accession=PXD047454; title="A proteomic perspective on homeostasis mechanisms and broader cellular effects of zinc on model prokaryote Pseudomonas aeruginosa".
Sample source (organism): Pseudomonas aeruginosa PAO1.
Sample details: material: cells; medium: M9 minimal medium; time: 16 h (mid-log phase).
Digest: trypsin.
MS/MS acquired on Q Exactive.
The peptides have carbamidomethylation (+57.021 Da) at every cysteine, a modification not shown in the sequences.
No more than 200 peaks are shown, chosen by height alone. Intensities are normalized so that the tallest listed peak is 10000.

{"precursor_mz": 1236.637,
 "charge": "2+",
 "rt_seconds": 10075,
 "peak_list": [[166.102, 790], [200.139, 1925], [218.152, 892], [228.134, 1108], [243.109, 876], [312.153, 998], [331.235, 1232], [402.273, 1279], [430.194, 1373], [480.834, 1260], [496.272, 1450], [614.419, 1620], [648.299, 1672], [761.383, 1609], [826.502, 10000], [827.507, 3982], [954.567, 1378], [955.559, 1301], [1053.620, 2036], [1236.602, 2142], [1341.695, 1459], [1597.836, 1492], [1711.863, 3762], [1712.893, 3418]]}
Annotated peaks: 200.14 [a2]; 218.15 [y2]; 228.13 [b2]; 243.11 [internal NGA]; 312.15 [internal PDV]; 331.24 [y3]; 402.27 [y4]; 430.19 [b4]; 614.42 [y6]; 648.30 [b6]; 761.38 [b7]; 826.50 [y8]; 827.51 [y8 13C]; 954.57 [y9]; 1053.62 [y10]; 1341.70 [y12]; 1597.84 [y15]; 1711.86 [y16]
What it could be:
- NLSDFAINGAQCQVQPDVLALAK: 90%
Modified residues: only the fixed ones
Monoisotopic mass: 2471.2479 Da
Explained intensity: 79%
Backbone bonds with an ion: 13 of 22